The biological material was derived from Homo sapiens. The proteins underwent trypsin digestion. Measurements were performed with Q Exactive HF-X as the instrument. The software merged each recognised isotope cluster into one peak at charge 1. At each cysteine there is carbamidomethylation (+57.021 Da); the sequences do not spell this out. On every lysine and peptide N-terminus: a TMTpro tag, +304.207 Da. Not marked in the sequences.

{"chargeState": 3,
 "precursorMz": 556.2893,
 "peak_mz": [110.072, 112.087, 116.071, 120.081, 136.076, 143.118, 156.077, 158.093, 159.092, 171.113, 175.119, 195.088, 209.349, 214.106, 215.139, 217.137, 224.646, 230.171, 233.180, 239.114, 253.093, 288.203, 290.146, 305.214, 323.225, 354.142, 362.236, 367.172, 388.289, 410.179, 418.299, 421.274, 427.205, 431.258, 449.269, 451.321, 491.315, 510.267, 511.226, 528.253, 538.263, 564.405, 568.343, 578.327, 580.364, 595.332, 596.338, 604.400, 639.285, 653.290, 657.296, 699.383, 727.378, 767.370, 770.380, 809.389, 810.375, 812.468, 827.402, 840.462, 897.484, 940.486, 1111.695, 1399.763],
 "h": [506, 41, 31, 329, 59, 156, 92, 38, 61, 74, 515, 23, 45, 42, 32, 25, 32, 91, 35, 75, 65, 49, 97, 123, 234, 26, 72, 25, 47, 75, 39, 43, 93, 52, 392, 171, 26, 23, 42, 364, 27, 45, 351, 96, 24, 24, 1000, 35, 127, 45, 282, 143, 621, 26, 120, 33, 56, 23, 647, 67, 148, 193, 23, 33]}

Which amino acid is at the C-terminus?
R = arginine.

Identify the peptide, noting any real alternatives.
GSFMLGLETHDR
Est. probability: 0.99

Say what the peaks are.
ion	m/z
immonium H	110.072
immonium R-NH3	112.087
immonium F	120.081
internal LG-CO	143.118
y1-NH3	158.093
internal LG	171.113
y1	175.119
y3^2	214.106
internal TH	239.114
internal HD	253.093
y2	290.146
intact tag	305.214
internal THD	354.142
b1	362.236
y3-NH3	410.179
a2	421.274
y3	427.205
b2-H2O	431.258
b2	449.269
y4-NH3	511.226
y4	528.253
a3	568.343
b3-H2O	578.327
b3	596.338
y5-H2O	639.285
y5	657.296
a4	699.383
b4	727.378
y6	770.380
y7-H2O	809.389
y7-NH3	810.375
a5	812.468
y7	827.402
b5	840.462
b6	897.484
y8	940.486

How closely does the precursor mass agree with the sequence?
Calc. m/z 556.2896, error -0.5 ppm.

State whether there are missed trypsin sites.
Missed cleavages: none.

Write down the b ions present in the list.
b1, b2, b3, b4, b5 and b6.

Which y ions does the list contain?
y1, y2, y3, y4, y5, y6, y7 and y8.